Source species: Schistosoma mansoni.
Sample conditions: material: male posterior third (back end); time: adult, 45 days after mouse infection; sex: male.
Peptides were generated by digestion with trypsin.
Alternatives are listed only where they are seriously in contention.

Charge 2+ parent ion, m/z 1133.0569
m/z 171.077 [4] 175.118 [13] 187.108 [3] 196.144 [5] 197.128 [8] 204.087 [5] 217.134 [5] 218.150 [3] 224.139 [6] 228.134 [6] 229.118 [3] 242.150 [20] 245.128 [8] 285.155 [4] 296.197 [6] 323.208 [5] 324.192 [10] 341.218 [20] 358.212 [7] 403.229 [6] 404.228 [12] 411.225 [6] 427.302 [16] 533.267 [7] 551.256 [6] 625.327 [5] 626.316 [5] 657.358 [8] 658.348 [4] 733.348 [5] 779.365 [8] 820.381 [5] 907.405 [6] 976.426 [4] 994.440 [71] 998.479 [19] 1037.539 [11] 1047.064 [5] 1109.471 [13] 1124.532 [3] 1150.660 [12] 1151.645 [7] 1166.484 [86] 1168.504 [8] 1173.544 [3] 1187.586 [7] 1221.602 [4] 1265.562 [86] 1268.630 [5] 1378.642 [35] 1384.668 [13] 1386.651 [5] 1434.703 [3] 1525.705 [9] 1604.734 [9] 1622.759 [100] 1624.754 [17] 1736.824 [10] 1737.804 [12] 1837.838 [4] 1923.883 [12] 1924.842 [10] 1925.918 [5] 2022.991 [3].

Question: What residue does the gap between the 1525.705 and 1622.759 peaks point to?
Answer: The peaks are 97.054 apart, matching proline (P) with residue mass 97.053.

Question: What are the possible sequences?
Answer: QLVSTNPFIVGDSSSAEETAGR
Match confidence: almost certain
Runners-up: -

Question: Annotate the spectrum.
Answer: 175.118 = y1, 187.108 = internal VS, 217.134 = internal PF-28, 224.139 = b2-18, 242.150 = b2, 245.128 = internal PF, 323.208 = b3-18, 324.192 = b3-17, 341.218 = b3, 358.212 = internal PFI, 404.228 = y4, 411.225 = b4-17, 533.267 = y5, 625.327 = b6-18, 626.316 = b6-17, 733.348 = y7, 820.381 = y8, 907.405 = y9, 976.426 = y10-18, 994.440 = y10, 1109.471 = y11, 1124.532 = p-17^2, 1166.484 = y12, 1265.562 = y13, 1378.642 = y14, 1525.705 = y15, 1604.734 = y16-18, 1622.759 = y16, 1736.824 = y17, 1837.838 = y18

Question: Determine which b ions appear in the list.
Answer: b2 and b3.

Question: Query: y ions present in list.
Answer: y1, y4, y5, y7, y8, y9, y10, y11, y12, y13, y14, y15, y16, y17 and y18.

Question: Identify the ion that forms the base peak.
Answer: The peak at m/z 1622.759 comes from y16, that is, the last 16 residues (PFIVGDSSSAEETAGR), charge 1+.